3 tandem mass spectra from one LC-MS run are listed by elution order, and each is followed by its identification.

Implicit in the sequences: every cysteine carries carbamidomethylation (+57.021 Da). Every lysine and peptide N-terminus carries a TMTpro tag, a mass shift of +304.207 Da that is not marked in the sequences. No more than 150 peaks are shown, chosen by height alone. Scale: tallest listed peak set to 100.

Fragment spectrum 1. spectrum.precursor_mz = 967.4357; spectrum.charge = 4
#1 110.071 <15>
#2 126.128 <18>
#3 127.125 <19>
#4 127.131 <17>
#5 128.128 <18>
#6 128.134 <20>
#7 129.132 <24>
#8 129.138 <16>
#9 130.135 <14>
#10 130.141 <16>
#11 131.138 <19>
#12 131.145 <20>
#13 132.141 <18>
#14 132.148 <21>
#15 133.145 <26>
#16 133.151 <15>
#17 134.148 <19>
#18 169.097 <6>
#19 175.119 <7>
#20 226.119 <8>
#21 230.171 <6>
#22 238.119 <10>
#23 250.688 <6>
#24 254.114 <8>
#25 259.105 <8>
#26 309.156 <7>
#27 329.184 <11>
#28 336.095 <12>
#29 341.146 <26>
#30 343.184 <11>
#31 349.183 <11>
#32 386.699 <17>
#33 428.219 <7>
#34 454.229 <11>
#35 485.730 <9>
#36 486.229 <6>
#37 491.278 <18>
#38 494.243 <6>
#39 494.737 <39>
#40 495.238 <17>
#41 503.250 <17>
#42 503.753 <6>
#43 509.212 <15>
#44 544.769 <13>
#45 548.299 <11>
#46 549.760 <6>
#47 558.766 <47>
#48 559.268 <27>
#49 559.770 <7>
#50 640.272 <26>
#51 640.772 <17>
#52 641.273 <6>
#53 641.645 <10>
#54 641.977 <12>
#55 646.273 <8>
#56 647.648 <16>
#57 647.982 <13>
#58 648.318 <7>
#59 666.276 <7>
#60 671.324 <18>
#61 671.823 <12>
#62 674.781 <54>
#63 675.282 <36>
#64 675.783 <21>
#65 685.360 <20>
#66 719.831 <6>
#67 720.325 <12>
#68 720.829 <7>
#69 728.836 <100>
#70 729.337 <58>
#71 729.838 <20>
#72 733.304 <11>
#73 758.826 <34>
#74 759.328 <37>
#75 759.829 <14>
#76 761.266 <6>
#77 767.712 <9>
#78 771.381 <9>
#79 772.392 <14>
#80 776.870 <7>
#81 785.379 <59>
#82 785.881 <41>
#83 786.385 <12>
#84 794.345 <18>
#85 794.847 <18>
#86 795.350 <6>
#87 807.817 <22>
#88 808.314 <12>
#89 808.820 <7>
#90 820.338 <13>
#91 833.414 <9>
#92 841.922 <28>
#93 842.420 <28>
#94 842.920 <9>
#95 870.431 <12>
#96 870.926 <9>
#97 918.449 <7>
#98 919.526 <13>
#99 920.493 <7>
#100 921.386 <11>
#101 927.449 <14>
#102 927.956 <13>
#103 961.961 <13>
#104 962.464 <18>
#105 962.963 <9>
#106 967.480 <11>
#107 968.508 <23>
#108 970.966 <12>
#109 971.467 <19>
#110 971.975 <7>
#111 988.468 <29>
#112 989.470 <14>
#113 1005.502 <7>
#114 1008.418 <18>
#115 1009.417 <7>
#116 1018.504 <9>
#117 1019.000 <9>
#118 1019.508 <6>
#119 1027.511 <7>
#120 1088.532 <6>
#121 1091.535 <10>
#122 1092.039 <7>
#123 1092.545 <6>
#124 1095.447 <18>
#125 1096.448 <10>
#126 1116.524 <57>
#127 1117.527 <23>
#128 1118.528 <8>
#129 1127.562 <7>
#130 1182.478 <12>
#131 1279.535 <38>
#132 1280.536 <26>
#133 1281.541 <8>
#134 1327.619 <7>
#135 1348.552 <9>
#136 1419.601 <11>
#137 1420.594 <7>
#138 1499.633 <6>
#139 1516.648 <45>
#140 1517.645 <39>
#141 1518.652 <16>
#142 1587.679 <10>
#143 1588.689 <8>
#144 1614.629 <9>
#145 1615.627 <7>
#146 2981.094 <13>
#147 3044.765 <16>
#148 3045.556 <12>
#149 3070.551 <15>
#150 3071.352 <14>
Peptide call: AN[+0.9840]GHSTDQPQDLLGNSLQAPAS[+79.9663]PSSSTSSHCSSR, 90%
Precursor error: +0.0 ppm
Peak annotations: y1 +R = 175.119, y3 +SS = 349.183, y4 +C = 509.212, y5 +H = 646.273, y6 +S = 733.304, y7 +S = 820.338, y8 +T = 921.386, y9 +S = 1008.418, y10 +S = 1095.447, y11 +S = 1182.478, y12 +P = 1279.535, y12++ = 640.272, y15 +PAS[+79.9663] = 1614.629, y15++ = 807.817, b2 +AN[+0.9840] = 491.278, b3 +G = 548.299, b4 +H = 685.360, b4++ = 343.184, b5 +S = 772.392, b5++ = 386.699, b7 +TD = 988.468, b7++ = 494.737, b8 +Q = 1116.524, b8++ = 558.766, b10++ +PQ = 671.324, b11++ +D = 728.836, b12++ +L = 785.379, b13++ +L = 841.922, b14++ +G = 870.431, b15++ +N = 927.449, b16++ +S = 970.966, b17++ +L = 1027.511, b18++ +Q = 1091.535, y13-H3PO4 = 1348.552, y13-H3PO4++ = 674.781, y14-H3PO4 = 1419.601, y15-H3PO4 = 1516.648, y15-H3PO4++ = 758.826, y16-H3PO4 = 1587.679, y16-H3PO4++ = 794.345, b6-H2O++ = 428.219, b7-H2O++ = 485.730, b8-H2O++ = 549.760, b11-H2O++ = 719.831, b11-NH3++ = 720.325, b12-NH3++ = 776.870, b13-NH3++ = 833.414, b15-H2O++ = 918.449, b16-H2O++ = 961.961, b16-NH3++ = 962.464, b17-H2O++ = 1018.504, a8 = 1088.532, internal-AP = 169.097, internal-QP = 226.119, internal-GNS = 259.105, internal-SLQ = 329.184, internal-PAS[+79.9663] = 336.095, internal-DQP = 341.146, internal-PQDL = 454.229, immonium H = 110.071, reporter ion = 126.128, reporter ion = 127.125, reporter ion = 127.131, reporter ion = 128.128, reporter ion = 128.134, reporter ion = 129.132, reporter ion = 129.138, reporter ion = 130.135, reporter ion = 130.141, reporter ion = 131.138, reporter ion = 131.145, reporter ion = 132.141, reporter ion = 132.148, reporter ion = 133.145, reporter ion = 133.151, reporter ion = 134.148, b7-H2O++ 13C = 486.229, b7++ 13C = 495.238, b8++ 13C = 559.268, b8++ 13C2 = 559.770, y12++ 13C = 640.772, y12++ 13C2 = 641.273, b10++ 13C = 671.823, y13-H3PO4++ 13C = 675.282, y13-H3PO4++ 13C2 = 675.783, b11-NH3++ 13C = 720.829, b11++ 13C = 729.337, b11++ 13C2 = 729.838, y15-H3PO4++ 13C = 759.328, y15-H3PO4++ 13C2 = 759.829, b12++ 13C = 785.881, b12++ 13C2 = 786.385, y16-H3PO4++ 13C = 794.847, y16-H3PO4++ 13C2 = 795.350, y15++ 13C = 808.314, y15++ 13C2 = 808.820, b13++ 13C = 842.420, b13++ 13C2 = 842.920, b14++ 13C = 870.926, b15++ 13C = 927.956, b16-NH3++ 13C = 962.963, b16++ 13C = 971.467, b16++ 13C2 = 971.975, b7 13C = 989.470, y9 13C = 1009.417, b17-H2O++ 13C = 1019.000, b17-H2O++ 13C2 = 1019.508, b18++ 13C = 1092.039, b18++ 13C2 = 1092.545, y10 13C = 1096.448, b8 13C = 1117.527, b8 13C2 = 1118.528, y12 13C = 1280.536, y12 13C2 = 1281.541, y14-H3PO4 13C = 1420.594, y15-H3PO4 13C = 1517.645, y15-H3PO4 13C2 = 1518.652, y16-H3PO4 13C = 1588.689, y15 13C = 1615.627

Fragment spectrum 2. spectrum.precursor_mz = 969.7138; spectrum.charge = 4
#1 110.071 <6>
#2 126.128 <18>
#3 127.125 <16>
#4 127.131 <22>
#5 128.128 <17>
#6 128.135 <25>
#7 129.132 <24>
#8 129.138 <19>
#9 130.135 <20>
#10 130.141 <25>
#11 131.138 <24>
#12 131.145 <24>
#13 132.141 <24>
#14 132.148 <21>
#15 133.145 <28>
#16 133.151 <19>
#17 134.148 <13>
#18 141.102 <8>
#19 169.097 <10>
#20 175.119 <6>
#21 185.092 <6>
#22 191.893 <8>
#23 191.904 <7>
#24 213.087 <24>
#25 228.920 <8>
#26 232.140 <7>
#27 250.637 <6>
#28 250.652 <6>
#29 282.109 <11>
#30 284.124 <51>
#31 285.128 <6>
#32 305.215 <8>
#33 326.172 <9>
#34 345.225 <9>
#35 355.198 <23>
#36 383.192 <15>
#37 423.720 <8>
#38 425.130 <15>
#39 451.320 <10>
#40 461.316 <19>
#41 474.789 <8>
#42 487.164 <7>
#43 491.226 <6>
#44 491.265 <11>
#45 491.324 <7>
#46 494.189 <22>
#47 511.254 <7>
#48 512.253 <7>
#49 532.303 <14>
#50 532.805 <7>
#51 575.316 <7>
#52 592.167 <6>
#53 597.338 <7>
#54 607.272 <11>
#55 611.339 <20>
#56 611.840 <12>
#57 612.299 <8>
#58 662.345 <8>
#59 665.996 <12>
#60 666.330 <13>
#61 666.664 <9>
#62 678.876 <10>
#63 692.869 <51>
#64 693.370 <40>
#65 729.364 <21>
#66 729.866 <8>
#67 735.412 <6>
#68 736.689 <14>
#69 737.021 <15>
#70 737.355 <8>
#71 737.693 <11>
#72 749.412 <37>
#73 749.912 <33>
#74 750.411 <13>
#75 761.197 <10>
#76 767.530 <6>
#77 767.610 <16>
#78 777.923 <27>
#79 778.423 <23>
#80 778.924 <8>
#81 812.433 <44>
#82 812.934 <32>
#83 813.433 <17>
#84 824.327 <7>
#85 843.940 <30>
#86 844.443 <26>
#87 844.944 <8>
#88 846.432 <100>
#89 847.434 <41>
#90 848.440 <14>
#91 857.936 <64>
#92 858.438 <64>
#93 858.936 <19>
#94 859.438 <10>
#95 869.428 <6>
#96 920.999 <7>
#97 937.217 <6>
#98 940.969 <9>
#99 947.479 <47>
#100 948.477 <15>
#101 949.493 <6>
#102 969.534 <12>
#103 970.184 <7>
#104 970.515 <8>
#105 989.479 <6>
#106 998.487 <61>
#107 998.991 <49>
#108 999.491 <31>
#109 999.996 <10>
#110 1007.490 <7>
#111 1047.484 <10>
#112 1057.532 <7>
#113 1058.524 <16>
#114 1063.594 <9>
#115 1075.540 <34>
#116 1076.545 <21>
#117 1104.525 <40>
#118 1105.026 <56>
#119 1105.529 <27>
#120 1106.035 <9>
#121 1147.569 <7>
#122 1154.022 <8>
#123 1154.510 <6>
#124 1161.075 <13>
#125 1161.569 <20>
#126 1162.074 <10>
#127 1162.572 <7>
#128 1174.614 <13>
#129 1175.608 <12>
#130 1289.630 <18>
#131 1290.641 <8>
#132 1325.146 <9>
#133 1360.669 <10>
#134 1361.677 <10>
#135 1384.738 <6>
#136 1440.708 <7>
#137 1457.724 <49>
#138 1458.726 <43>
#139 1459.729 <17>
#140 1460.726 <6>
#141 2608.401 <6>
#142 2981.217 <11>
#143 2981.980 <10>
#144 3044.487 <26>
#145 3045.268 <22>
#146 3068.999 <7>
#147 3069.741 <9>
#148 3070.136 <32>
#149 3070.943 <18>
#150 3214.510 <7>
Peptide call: RPPGVHN[+0.9840]SAYIGCPS[+79.9663]DPDLPADVQTPSSTELGR, 90%
Precursor error: +2.7 ppm
Peak annotations: y1 +R = 175.119, y2 +G = 232.140, y3 +L = 345.225, y5 +TE = 575.316, y6 +S = 662.345, y8 +PS = 846.432, y8++ = 423.720, y9 +T = 947.479, y10 +Q = 1075.540, y11 +V = 1174.614, y12 +D = 1289.630, y13 +A = 1360.669, y14 +P = 1457.724, y14++ = 729.364, b1 +R = 461.316, b6++ = 474.789, b7 +N[+0.9840] = 1063.594, b7++ = 532.303, b9++ +SA = 611.339, b10 +Y = 1384.738, b10++ = 692.869, b11++ +I = 749.412, b12++ +G = 777.923, b13++ +C = 857.936, b16++ +PS[+79.9663]D = 1047.484, b27 = 3214.510, y10-H2O = 1057.532, y14-NH3 = 1440.708, b15-H3PO4++ = 940.969, b16-H3PO4++ = 998.487, b18-H3PO4++ = 1104.525, b19-H3PO4++ = 1161.075, internal-PA-CO = 141.102, internal-PA = 169.097, internal-PS = 185.092, internal-DP = 213.087, internal-PAD = 284.124, internal-PDL = 326.172, internal-PADV = 383.192, internal-PADVQ = 511.254, internal-PS[+79.9663]DPD = 592.167, internal-PADVQT = 612.299, immonium H = 110.071, intact tag = 305.215, reporter ion = 126.128, reporter ion = 127.125, reporter ion = 127.131, reporter ion = 128.128, reporter ion = 128.135, reporter ion = 129.132, reporter ion = 129.138, reporter ion = 130.135, reporter ion = 130.141, reporter ion = 131.138, reporter ion = 131.145, reporter ion = 132.141, reporter ion = 132.148, reporter ion = 133.145, reporter ion = 133.151, reporter ion = 134.148, internal-PAD 13C = 285.128, b7++ 13C = 532.805, b9++ 13C = 611.840, b10++ 13C = 693.370, y14++ 13C = 729.866, b11++ 13C = 749.912, b11++ 13C2 = 750.411, b12++ 13C = 778.423, b12++ 13C2 = 778.924, y8 13C = 847.434, y8 13C2 = 848.440, b13++ 13C = 858.438, b13++ 13C2 = 858.936, b13++ 13C3 = 859.438, y9 13C = 948.477, b16-H3PO4++ 13C = 998.991, b16-H3PO4++ 13C2 = 999.491, b16-H3PO4++ 13C3 = 999.996, y10 13C = 1076.545, b18-H3PO4++ 13C = 1105.026, b18-H3PO4++ 13C2 = 1105.529, b18-H3PO4++ 13C3 = 1106.035, b19-H3PO4++ 13C = 1161.569, b19-H3PO4++ 13C2 = 1162.074, b19-H3PO4++ 13C3 = 1162.572, y11 13C = 1175.608, y12 13C = 1290.641, y13 13C = 1361.677, y14 13C = 1458.726, y14 13C2 = 1459.729, y14 13C3 = 1460.726

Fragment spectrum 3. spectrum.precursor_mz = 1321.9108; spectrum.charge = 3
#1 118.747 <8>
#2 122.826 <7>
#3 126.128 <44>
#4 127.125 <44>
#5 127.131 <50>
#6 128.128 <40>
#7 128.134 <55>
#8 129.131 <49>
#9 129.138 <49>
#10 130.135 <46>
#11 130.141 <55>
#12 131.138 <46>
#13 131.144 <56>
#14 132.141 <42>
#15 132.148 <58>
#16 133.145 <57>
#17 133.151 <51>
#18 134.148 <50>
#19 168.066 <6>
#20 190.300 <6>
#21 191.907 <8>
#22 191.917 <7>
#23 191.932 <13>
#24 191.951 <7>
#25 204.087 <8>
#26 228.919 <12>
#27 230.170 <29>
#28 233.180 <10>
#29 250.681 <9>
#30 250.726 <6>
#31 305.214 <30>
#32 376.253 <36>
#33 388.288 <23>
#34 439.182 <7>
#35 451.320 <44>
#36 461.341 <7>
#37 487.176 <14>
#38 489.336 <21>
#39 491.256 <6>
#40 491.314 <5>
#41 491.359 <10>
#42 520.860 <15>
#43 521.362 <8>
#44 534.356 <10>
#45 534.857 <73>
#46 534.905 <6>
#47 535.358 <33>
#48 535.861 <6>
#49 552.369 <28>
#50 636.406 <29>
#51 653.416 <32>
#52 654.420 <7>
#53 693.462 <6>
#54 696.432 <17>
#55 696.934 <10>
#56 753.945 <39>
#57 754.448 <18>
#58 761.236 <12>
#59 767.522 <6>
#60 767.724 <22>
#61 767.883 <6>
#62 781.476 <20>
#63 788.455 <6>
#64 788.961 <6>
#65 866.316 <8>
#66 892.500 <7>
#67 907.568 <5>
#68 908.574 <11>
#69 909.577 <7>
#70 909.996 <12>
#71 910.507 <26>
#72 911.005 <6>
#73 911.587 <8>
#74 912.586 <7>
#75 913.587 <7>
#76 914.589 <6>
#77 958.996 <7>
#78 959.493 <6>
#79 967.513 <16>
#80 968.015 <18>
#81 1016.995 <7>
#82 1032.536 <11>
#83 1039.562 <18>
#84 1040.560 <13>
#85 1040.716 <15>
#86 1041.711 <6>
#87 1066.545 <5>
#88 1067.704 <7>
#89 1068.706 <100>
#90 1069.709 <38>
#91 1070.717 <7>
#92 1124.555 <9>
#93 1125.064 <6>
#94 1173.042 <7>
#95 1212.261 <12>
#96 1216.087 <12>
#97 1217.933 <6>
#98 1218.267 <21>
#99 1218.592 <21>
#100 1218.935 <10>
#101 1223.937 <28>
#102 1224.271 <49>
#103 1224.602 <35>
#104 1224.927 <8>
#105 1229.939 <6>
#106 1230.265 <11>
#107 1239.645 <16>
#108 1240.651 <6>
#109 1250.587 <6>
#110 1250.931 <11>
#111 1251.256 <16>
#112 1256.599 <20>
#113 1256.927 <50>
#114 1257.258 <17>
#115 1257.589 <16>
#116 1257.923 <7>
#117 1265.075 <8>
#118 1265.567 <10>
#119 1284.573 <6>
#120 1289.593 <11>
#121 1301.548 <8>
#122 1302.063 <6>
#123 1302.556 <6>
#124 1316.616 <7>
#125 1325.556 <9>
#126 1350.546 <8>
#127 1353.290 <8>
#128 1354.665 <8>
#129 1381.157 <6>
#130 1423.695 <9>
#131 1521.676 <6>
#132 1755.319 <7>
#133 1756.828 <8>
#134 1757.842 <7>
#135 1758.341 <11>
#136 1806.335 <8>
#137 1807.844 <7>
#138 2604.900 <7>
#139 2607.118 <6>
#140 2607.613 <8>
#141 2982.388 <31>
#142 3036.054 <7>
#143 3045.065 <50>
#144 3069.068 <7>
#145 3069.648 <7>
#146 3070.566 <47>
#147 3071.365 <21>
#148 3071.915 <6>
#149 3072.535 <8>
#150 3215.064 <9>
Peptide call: ALFKPPEDS[+79.9663]QDDES[+79.9663]DS[+79.9663]DAEEEQTTK, 99%
Precursor error: +0.3 ppm
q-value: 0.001
Peak annotations: y1 +K = 451.320, y2 +T = 552.369, y3 +T = 653.416, y4 +Q = 781.476, y6 +EE = 1039.562, y8 +AE = 1239.645, y9 +D = 1354.665, y10 +S[+79.9663] = 1521.676, b1 +A = 376.253, b2 +L = 489.336, b3 +F = 636.406, b4 +K = 1068.706, b4++ = 534.857, b7++ +PPE = 696.432, b8++ +D = 753.945, b11++ +S[+79.9663]QD = 958.996, y2-H2O = 534.356, y5-H2O = 892.500, y10-H3PO4 = 1423.695, b9-H3PO4++ = 788.455, b11-H3PO4++ = 909.996, b12-H3PO4++ = 967.513, b15-H3PO4++ = 1173.042, a2 = 461.341, a4 = 1040.716, internal-PPED = 439.182, internal-LFK = 693.462, intact tag = 305.214, reporter ion = 126.128, reporter ion = 127.125, reporter ion = 127.131, reporter ion = 128.128, reporter ion = 128.134, reporter ion = 129.131, reporter ion = 129.138, reporter ion = 130.135, reporter ion = 130.141, reporter ion = 131.138, reporter ion = 131.144, reporter ion = 132.141, reporter ion = 132.148, reporter ion = 133.145, reporter ion = 133.151, reporter ion = 134.148, b4++ 13C = 535.358, b4++ 13C2 = 535.861, y3 13C = 654.420, b7++ 13C = 696.934, b8++ 13C = 754.448, b9-H3PO4++ 13C = 788.961, b11++ 13C = 959.493, b12-H3PO4++ 13C = 968.015, y6 13C = 1040.560, a4 13C = 1041.711, b4 13C = 1069.709, b4 13C2 = 1070.717, y8 13C = 1240.651

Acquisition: Sample: Mus musculus. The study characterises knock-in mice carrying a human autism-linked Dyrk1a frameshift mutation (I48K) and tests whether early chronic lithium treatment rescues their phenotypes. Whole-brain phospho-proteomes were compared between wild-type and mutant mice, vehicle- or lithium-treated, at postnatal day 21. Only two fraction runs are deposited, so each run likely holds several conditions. Protease: trypsin. Instrument used: Orbitrap Fusion. Fragmentation used: HCD.